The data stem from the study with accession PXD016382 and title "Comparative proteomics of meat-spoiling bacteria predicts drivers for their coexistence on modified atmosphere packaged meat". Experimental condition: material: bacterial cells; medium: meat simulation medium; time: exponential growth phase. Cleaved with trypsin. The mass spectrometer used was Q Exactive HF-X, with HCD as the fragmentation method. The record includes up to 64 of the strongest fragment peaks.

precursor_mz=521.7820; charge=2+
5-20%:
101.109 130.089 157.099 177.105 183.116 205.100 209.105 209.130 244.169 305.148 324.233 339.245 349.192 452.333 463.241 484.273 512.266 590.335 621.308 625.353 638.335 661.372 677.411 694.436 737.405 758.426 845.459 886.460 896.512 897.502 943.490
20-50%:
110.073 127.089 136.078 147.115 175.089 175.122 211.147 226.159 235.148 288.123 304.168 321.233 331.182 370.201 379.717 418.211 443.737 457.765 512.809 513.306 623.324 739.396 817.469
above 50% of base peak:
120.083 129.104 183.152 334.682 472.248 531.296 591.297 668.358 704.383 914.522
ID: VGFAHIQDR [probable, 85%]; or VGFAHLQDR [unlikely, 15%]
Leucine and isoleucine cannot be told apart here.
Modified residues: none
Elemental formula: C46H71N15O13
Monoisotopic mass: 1041.5356 Da
Error: +13.3 ppm
Matched intensity: 45%
Neutral mass: 1041.549 Da
Order taken from the database: Q7-D8
Fragment ions, taking the likeliest candidate: 129.10 [a(2)], 472.25 [y(8)++], 120.08 [immonium F], 668.36 [y(5)], 531.30 [y(4)], 334.68 [y(5)++], 739.40 [y(6)], 175.12 [y(1)], 418.21 [y(3)], 370.20 [y(6)++], 443.74 [y(7)++], 304.17 [b(3)], 110.07 [immonium H], 512.27 [b(5)], 943.49 [y(8)], 484.27 [a(5)], 157.10 [b(2)], 886.46 [y(7)], 209.11 [AH internal], 625.35 [b(6)], 463.24 [y(8)-H2O++], 205.10 [GF internal], 177.11 [GF-CO internal]